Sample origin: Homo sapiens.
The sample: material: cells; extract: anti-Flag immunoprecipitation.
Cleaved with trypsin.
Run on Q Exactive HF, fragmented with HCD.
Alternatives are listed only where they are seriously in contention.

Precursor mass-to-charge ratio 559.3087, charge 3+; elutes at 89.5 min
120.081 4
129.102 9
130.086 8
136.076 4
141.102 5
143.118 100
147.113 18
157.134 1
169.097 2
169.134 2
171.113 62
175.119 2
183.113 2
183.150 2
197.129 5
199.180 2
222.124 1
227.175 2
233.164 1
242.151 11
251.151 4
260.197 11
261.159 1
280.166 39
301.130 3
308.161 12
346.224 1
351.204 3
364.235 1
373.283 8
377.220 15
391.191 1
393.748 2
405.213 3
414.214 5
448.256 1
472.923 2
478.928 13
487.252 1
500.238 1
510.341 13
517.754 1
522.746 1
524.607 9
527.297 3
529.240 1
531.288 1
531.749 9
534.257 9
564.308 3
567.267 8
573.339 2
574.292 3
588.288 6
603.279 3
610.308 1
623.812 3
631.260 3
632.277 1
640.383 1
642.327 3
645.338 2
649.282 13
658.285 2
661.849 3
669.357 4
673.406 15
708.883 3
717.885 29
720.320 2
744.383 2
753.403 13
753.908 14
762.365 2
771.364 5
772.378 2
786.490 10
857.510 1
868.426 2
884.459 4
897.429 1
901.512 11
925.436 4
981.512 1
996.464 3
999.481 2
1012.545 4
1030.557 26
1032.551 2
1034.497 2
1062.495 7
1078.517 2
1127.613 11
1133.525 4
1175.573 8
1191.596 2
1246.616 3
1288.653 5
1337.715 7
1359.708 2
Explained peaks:
y1 +K 147.113
y2 +I 260.197
y3 +L 373.283
y4 +H 510.341
y5 +Y 673.406
y6 +L 786.490
y6^2 393.748
y7 +D 901.512
y8 +E 1030.557
y9 +P 1127.613
y9^2 564.308
y11 +D(-18.01)L 1337.715
y11^2 669.357
y12^2 +P 717.885
y12^3 478.928
y13^2 +A 753.403
b2 +GL 171.113
b3 +A 242.151
y1-H2O 129.102
y1-NH3 130.086
y8-H2O 1012.545
y12-H2O^2 708.883
b6-H2O 531.288
a2 143.118
int(AP-CO) 141.102
int(AP) 169.097
int(LI-CO) 199.180
int(LI) 227.175
int(HL) 251.151
int(YH) 301.130
int(PD(-18.01)L) 308.161
int(HLI) 364.235
int(PD(-18.01)LP) 405.213
int(LYH) 414.214
int(LYHL) 527.297
int(DLYH) 529.240
int(PD(-18.01)LPE) 534.257
int(PD(-18.01)LPED) 649.282
imm Y 136.076
y13^2 13C 753.908
Interpretation: GLAPD(-18.01)LPEDLYHLIK
Certainty: 85%
Runners-up: -
Precursor error: +3.7 ppm
Cleavages seen: 12 of 14
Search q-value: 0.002
Protein: Small ribosomal subunit protein uS15 (RPS13, P62277)
Order not fixed by the main ion series: G1-L2, D5-L6